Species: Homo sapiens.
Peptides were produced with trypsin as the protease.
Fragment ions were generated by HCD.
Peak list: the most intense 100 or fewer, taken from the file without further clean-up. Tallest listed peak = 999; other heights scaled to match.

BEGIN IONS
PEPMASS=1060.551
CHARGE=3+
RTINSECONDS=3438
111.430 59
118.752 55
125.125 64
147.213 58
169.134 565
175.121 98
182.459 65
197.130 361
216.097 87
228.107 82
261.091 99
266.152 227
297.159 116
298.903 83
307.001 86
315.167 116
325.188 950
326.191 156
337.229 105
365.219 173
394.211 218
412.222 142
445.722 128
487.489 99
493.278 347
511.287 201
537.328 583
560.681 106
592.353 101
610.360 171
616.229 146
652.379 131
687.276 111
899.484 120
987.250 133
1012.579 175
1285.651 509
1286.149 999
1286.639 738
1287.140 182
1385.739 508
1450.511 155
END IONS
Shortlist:
1. PVQSVVPEMEESGAQLLLEMLTFNPHKR 90%
Formula: C140H227N37O43S2 | Monoisotopic mass: 3178.6155 Da | Matched intensity: 79% | Bonds covered: 10 of 27 | From protein: Cyclin-dependent kinase 4 (CDK4, P11802) | Taxon: Homo sapiens | Residues whose order the peaks leave open: P1-V2, P7-L17, L18-M20, T22-N24, P25-K27
Marked peaks:
| m/z | ion |
|---|---|
| 169.134 | a2 |
| 175.121 | y1 |
| 197.130 | b2 |
| 261.091 | int. EM |
| 297.159 | int. VQS-H2O |
| 315.167 | int. VQS |
| 325.188 | b3 |
| 326.191 | b3 iso1 |
| 394.211 | b4-H2O |
| 412.222 | b4 |
| 493.278 | b5-H2O |
| 511.287 | b5 |
| 537.328 | y4 |
| 592.353 | b6-H2O |
| 610.360 | b6 |
| 616.229 | int. PEMEE |
| 899.484 | y7 |
| 1012.579 | y8 |
| 1285.651 | y22(2+) |
| 1286.149 | y22(2+) iso1 |
| 1286.639 | y22(2+) iso2 |
| 1287.140 | y22(2+) iso3 |
| 1385.739 | y11 |